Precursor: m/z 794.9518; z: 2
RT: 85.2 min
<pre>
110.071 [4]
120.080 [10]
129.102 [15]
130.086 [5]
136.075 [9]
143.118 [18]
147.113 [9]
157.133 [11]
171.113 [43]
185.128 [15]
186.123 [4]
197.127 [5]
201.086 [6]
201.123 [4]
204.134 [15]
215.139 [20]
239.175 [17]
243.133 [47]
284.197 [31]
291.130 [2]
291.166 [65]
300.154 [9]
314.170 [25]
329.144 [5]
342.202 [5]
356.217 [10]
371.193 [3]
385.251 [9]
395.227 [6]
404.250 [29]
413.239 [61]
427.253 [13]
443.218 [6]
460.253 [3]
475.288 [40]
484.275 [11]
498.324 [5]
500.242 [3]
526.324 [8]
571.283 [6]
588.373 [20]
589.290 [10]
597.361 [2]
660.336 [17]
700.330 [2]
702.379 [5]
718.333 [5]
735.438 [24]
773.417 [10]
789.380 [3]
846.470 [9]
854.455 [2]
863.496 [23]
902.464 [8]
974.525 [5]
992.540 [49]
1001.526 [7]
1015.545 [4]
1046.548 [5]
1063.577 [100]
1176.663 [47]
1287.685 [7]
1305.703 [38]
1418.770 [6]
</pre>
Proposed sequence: VAIEIAEQFLAISGK [99%]
Chemical formula: C73H121N17O22; Theoretical neutral mass: 1587.8872 Da; Explained intensity: 84%; Backbone bonds with an ion: 13 of 14; Protein: D-3-phosphoglycerate dehydrogenase (100116297, A0A7M7G255); Residues: 297-311
Peaks accounted for:
<pre>
110.071 [4] n/a
120.080 [10] F immonium
129.102 [15] y(1)-H2O
130.086 [5] y(1)-NH3
136.075 [9] n/a
143.118 [18] a(2)
147.113 [9] y(1)
157.133 [11] int(AI-CO)
171.113 [43] b(2)
185.128 [15] int(AI)
186.123 [4] y(2)-H2O
197.127 [5] n/a
201.086 [6] int(AE)
201.123 [4] int(IS)
204.134 [15] y(2)
215.139 [20] int(IE-CO)
239.175 [17] n/a
243.133 [47] int(IE)
284.197 [31] b(3)
291.130 [2] n/a
291.166 [65] y(3)
300.154 [9] n/a
314.170 [25] int(AIE)
329.144 [5] int(AEQ)
342.202 [5] n/a
356.217 [10] int(IEI)
371.193 [3] n/a
385.251 [9] n/a
395.227 [6] b(4)-H2O
404.250 [29] y(4)
413.239 [61] b(4)
427.253 [13] int(AIEI)
443.218 [6] n/a
460.253 [3] int(QFLA)
475.288 [40] y(5)
484.275 [11] n/a
498.324 [5] n/a
500.242 [3] n/a
526.324 [8] b(5)
571.283 [6] n/a
588.373 [20] y(6)
589.290 [10] n/a
597.361 [2] b(6)
660.336 [17] n/a
700.330 [2] n/a
702.379 [5] n/a
718.333 [5] n/a
735.438 [24] y(7)
773.417 [10] n/a
789.380 [3] n/a
846.470 [9] y(8)-NH3
854.455 [2] b(8)
863.496 [23] y(8)
902.464 [8] n/a
974.525 [5] y(9)-H2O
992.540 [49] y(9)
1001.526 [7] b(9)
1015.545 [4] n/a
1046.548 [5] y(10)-NH3
1063.577 [100] y(10)
1176.663 [47] y(11)
1287.685 [7] y(12)-H2O
1305.703 [38] y(12)
1418.770 [6] n/a
</pre>

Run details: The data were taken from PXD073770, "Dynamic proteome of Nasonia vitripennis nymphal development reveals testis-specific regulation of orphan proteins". The sample was prepared from Nasonia vitripennis. Proteins were proteolysed with trypsin. Instrument | Q Exactive HF.